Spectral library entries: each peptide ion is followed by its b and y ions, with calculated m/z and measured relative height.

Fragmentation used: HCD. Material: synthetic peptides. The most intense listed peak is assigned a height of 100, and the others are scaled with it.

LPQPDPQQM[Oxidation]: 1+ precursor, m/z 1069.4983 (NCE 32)
166.0532/2 [y_1] 211.1441/4 [b_2] 294.1118/19 [y_2] 339.2027/12 [b_3] 422.1704/3 [y_3] 436.2554/3 [b_4]
519.2231/100 [y_4] 551.2824/46 [b_5] 634.2501/4 [y_5] 648.3351/1 [b_6] 731.3029/62 [y_6] 776.3937/11 [b_7]
859.3615/4 [y_7] 904.4523/11 [b_8] 956.4142/9 [y_8]

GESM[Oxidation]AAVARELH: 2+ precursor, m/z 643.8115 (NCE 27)
156.0768/100 [y_1] 187.0713/9 [b_2] 269.1608/19 [y_2] 274.1034/11 [b_3] 398.2034/3 [y_3] 421.1388/6 [b_4]
433.7458/3 [y_8^2] 492.1759/8 [b_5] 507.2635/20 [y_9^2] 550.7795/68 [y_10^2] 554.3045/15 [y_4] 563.2130/9 [b_6]
566.2768/3 [b_11^2] 615.3008/5 [y_11^2] 625.3416/45 [y_5] 662.2814/5 [b_7] 724.4100/45 [y_6] 795.4471/45 [y_7]
866.4843/52 [y_8] 889.4196/4 [b_9] 1013.5197/3 [y_9] 1018.4622/19 [b_10] 1100.5518/5 [y_10] 1131.5463/57 [b_11]

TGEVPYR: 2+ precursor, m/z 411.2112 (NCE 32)
159.0764/38 [b_2] 175.1190/19 [y_1] 267.6554/2 [y_4^2] 288.1190/47 [b_3] 338.1823/5 [y_2] 435.2350/100 [y_3]
484.2402/1 [b_5] 534.3035/42 [y_4] 663.3461/27 [y_5] 720.3675/34 [y_6]

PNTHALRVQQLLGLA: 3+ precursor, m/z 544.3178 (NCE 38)
203.1390/14 [y_2] 212.1030/8 [b_2] 313.1506/6 [b_3] 395.7196/4 [b_7^2] 445.2538/2 [b_8^2] 450.2096/3 [b_4]
509.2831/21 [b_9^2] 521.2466/3 [b_5] 573.3123/100 [b_10^2] 629.8544/42 [b_11^2] 686.3964/4 [b_12^2] 714.9072/16 [b_13^2]
771.4492/2 [b_14^2] 790.4318/4 [b_7] 1017.5588/6 [b_9] 1145.6174/6 [b_10] 1428.8070/2 [b_13]

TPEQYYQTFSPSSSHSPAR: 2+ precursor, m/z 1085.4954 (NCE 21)
343.2088/25 [y_3] 430.2408/29 [y_4] 456.2089/19 [b_4] 567.2997/12 [y_5] 619.2722/31 [b_5] 782.3356/18 [b_6]
910.3941/18 [b_7] 921.9239/33 [y_16^2] 925.4486/100 [y_9] 986.4452/37 [y_17^2] 1011.4418/19 [b_8] 1012.4807/81 [y_10]
1034.9716/21 [y_18^2] 1158.5103/23 [b_9] 1159.5491/51 [y_11] 1245.5422/21 [b_10] 1260.5967/43 [y_12] 1551.7186/36 [y_14]
1714.7820/12 [y_15] 1740.7500/12 [b_15]

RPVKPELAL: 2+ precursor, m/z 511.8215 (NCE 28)
132.1019/17 [y_1] 203.1390/24 [y_2] 254.1611/6 [b_2] 289.6923/3 [b_5^2] 316.2231/6 [y_3] 353.2296/20 [b_3]
354.2136/11 [b_6^2] 410.7556/100 [b_7^2] 446.2742/100 [b_8^2] 481.3245/34 [b_4] 542.3184/15 [y_5] 670.4134/5 [y_6]
707.4199/35 [b_6] 820.5040/19 [b_7] 866.5346/10 [y_8] 891.5411/5 [b_8]

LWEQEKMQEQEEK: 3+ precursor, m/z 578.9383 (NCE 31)
147.1128/15 [y_1] 276.1554/18 [y_2] 300.1707/35 [b_2] 405.1980/5 [y_3] 429.2133/1 [b_3] 525.2502/7 [y_8^2]
533.2566/8 [y_4] 589.7715/9 [y_9^2] 653.8008/18 [y_10^2] 662.2991/14 [y_5] 718.3221/100 [y_11^2] 790.3577/18 [y_6]
794.8510/1 [b_12^2] 811.3618/66 [y_12^2] 921.3982/32 [y_7] 1049.4932/13 [y_8] 1178.5358/12 [y_9] 1306.5944/3 [y_10]

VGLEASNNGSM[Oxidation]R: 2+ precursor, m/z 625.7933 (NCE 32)
157.0972/16 [b_2] 175.1190/9 [y_1] 270.1812/31 [b_3] 322.1544/4 [y_2] 347.6505/1 [y_6^2] 391.1665/2 [y_7^2]
399.2238/15 [b_4] 409.1864/6 [y_3] 426.6851/3 [y_8^2] 466.2079/24 [y_4] 470.2609/5 [b_5] 491.2064/4 [y_9^2]
547.7484/4 [y_10^2] 557.2930/1 [b_6] 576.2591/2 [y_11^2] 580.2508/21 [y_5] 671.3359/1 [b_7] 694.2937/31 [y_6]
781.3257/89 [y_7] 785.3788/1 [b_8] 852.3629/100 [y_8] 981.4055/58 [y_9] 1094.4895/6 [y_10] 1151.5110/18 [y_11]

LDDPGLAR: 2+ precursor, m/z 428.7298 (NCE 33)
175.1190/8 [y_1] 229.1183/13 [b_2] 246.1561/3 [y_2] 257.1608/14 [y_5^2] 314.6743/2 [y_6^2] 344.1452/7 [b_3]
359.2401/2 [y_3] 416.2616/15 [y_4] 513.3143/100 [y_5] 628.3413/11 [y_6] 743.3682/11 [y_7]